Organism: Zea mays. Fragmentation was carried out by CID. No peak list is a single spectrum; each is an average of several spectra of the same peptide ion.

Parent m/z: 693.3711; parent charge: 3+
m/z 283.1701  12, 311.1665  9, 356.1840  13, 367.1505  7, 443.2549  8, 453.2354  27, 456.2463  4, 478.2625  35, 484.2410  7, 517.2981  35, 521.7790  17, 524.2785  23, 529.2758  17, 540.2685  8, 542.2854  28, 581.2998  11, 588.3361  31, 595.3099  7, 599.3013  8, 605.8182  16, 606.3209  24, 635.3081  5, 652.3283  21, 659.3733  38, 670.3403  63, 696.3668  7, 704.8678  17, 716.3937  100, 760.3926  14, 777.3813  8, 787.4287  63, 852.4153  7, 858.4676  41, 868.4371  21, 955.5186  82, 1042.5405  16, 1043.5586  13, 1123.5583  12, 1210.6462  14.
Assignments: b4-H2O = 311.1665 | b6-H2O = 453.2354 | y11^2+ = 478.2625 | y5 = 517.2981 | y12^2+ = 521.7790 | b7-H2O = 524.2785 | b7 = 542.2854 | y6 = 588.3361 | y14^2+ = 605.8182 | y14^2+ iso1 = 606.3209 | b8-H2O = 652.3283 | y7 = 659.3733 | b8 = 670.3403 | y16^2+ = 704.8678 | y8 = 716.3937 | y17-NH3^2+ = 760.3926 | y9 = 787.4287 | y10 = 858.4676 | b10 = 868.4371 | y11 = 955.5186 | y12 = 1042.5405 | y12 iso1 = 1043.5586 | b13 = 1123.5583 | y14 = 1210.6462
ID: AASVAAAQPTPASPAAGAAAALSR (probable, 90%)
PTMs: none
Elemental formula: C88H148N28O30
Share of listed intensity explained: 85%
Residues whose order the peaks leave open: A1-A7, P9-T10, P11-A12, A20-R24